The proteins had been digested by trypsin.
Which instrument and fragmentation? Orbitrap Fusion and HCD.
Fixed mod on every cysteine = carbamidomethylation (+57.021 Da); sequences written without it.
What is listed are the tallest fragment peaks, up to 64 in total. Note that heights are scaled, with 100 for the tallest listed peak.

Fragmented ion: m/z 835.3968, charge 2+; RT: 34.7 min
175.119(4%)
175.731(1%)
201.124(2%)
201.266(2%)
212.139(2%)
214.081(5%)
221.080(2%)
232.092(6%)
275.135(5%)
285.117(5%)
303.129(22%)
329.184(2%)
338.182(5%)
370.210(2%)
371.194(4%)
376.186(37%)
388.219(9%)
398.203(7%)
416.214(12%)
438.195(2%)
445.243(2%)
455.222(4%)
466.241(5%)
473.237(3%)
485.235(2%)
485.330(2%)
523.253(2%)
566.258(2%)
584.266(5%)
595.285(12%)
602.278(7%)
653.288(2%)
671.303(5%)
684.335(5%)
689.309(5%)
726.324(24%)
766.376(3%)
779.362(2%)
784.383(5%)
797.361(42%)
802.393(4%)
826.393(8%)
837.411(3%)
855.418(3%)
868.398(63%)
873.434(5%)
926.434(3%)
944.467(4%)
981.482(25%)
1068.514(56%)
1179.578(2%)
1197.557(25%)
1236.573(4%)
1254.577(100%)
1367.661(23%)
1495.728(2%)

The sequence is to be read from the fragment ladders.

The precursor m/z of 835.3968 at charge 2+ translates to a neutral mass of 1668.779 Da.

y series from the C-terminal end, starting value H2O + H+ (19.018):
y1 175.119: +156.101 = R
y2 338.182: +163.063 = Y
y3 466.241: +128.059 = Q
y4 595.285: +129.044 = E
y5 726.324: +131.039 = M
y6 797.361: +71.037 = A
y7 868.398: +71.037 = A
y8 981.482: +113.084 = L/I
y9 1068.514: +87.032 = S
y10 1197.557: +129.043 = E
y11 1254.577: +57.020 = G
y12 1367.661: +113.084 = L/I
y? 1495.728: +128.067 = a gap that could be Q, or A + G
From the last y ion up to MH+: 174.06 = possibly S + S

We read the b series from the N-terminus, starting from a proton (1.007):
b? 232.092: +231.085 = a gap that could be A + C(+57.02)
b? 303.129: +71.037 = A
b? 416.214: +113.085 = L/I
b? 473.237: +57.023 = G
b? 602.278: +129.041 = E
b? 689.309: +87.031 = S
b? 802.393: +113.084 = L/I
b? 873.434: +71.041 = A
b? 944.467: +71.033 = A

Joining the ladders at b 232.092 and y 1495.728: 57.03 = G

What the steps support is {174.06}GALGESLAAMEQYR; they leave the rest open. Any L could be I.

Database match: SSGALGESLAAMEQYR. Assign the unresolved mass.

SS weighs 174.064, for the gap of 174.06.
Calculated mass 1668.778 Da; observed 1668.779 Da.

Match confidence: 99%
Ion assignments: 175.12 -> y1, 338.18 -> y2, 466.24 -> y3, 595.29 -> y4, 726.32 -> y5, 797.36 -> y6, 868.40 -> y7, 981.48 -> y8, 1068.51 -> y9, 1197.56 -> y10, 1254.58 -> y11, 1367.66 -> y12, 684.34 -> y12^2+, 1495.73 -> y14, 232.09 -> b3, 303.13 -> b4, 416.21 -> b5, 473.24 -> b6, 602.28 -> b7, 689.31 -> b8, 802.39 -> b9, 873.43 -> b10, 944.47 -> b11, 1236.57 -> y11-18, 214.08 -> b3-18, 285.12 -> b4-18, 398.20 -> b5-18, 455.22 -> b6-18, 584.27 -> b7-18, 671.30 -> b8-18, 784.38 -> b9-18, 855.42 -> b10-18, 275.14 -> a4, 388.22 -> a5, 445.24 -> a6, 826.39 -> precursor-18^2+, 201.12 -> int. SL, 329.18 -> int. SGAL, 371.19 -> int. ALGE